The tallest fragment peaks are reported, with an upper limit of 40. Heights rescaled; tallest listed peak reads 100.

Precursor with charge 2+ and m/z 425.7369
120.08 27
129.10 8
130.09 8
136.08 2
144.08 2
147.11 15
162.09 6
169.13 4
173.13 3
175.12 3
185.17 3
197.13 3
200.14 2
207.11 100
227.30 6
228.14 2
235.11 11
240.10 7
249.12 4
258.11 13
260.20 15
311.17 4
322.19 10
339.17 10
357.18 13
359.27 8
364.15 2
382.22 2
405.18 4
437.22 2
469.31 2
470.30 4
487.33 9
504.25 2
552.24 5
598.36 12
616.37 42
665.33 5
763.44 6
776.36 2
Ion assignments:
147.11: y1 +K
260.20: y2 +L
359.27: y3 +V
487.33: y4 +Q
616.37: y5 +E
763.44: y6 +F
382.22: y6(2+)
235.11: b2 +SF
364.15: b3 +E
129.10: y1-H2O
130.09: y1-NH3
469.31: y4-H2O
470.30: y4-NH3
598.36: y5-H2O
207.11: a2
200.14: internal-QV-CO
228.14: internal-QV
240.10: internal-EQ-H2O
258.11: internal-EQ
339.17: internal-EQV-H2O
357.18: internal-EQV
405.18: internal-FEQ
504.25: internal-FEQV
120.08: imm F
Proposed peptide: SFEQVLK
How sure: almost certain
Modifications: none | Formula: C39H63N9O12 | Mass error: -0.4 ppm | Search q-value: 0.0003 | Residues whose order the peaks leave open: none

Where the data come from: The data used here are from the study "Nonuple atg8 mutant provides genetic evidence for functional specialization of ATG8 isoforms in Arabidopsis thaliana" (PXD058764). The sample was taken from Arabidopsis thaliana. Conditions of this sample: strain: Col-0; material: seedlings, 7-day-old; extract: streptavidin pull-down of biotinylated proteins, on-bead trypsin digest. The sample was digested using trypsin. Which instrument and fragmentation? Orbitrap Exploris 480 and HCD.